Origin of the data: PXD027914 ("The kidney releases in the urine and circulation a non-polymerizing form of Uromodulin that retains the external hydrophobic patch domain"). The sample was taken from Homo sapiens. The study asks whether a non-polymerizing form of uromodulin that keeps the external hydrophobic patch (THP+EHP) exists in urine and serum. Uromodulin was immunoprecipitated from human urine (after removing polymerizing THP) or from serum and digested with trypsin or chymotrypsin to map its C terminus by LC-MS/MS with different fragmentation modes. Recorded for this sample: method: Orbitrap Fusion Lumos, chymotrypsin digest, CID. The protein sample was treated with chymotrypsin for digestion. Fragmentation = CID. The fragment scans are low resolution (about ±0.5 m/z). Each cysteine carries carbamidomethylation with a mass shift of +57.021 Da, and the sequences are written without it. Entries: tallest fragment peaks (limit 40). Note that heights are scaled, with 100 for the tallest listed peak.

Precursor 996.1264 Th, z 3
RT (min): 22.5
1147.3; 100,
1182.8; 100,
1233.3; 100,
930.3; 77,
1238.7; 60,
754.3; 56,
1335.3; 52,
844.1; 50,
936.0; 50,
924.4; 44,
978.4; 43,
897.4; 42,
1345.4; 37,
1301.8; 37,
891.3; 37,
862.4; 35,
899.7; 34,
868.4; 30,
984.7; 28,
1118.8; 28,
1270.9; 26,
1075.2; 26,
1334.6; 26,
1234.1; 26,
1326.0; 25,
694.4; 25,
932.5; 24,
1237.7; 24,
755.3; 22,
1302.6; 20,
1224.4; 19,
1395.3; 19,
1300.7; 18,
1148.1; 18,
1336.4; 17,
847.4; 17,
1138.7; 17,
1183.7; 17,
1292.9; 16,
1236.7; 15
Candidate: VVVSHTAGSSCNTPASCQQQARNVQHY [90%]
Modifications: only the fixed ones | Elemental formula: C121H192N42O43S2 | Mass error: +0.1 ppm | Intensity explained: 53% | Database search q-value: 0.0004 | Observed mass: 2985.357 Da | Residues whose order the peaks leave open: S10-T13, P14-V24
Identified fragments:
mz,ion
844.1,y14²⁺
1075.2,y18²⁺
1118.8,y19²⁺ +S
1147.3,y20²⁺ +G
1182.8,y21²⁺ +A
1233.3,y22²⁺ +T
1301.8,y23²⁺ +H
868.4,y23³⁺
1345.4,y24²⁺ +S
897.4,y24³⁺
930.3,y25³⁺ +V
694.4,b7
1300.7,b13
1270.9,b24²⁺
1334.6,b25²⁺ +Q
936.0,b26³⁺ +H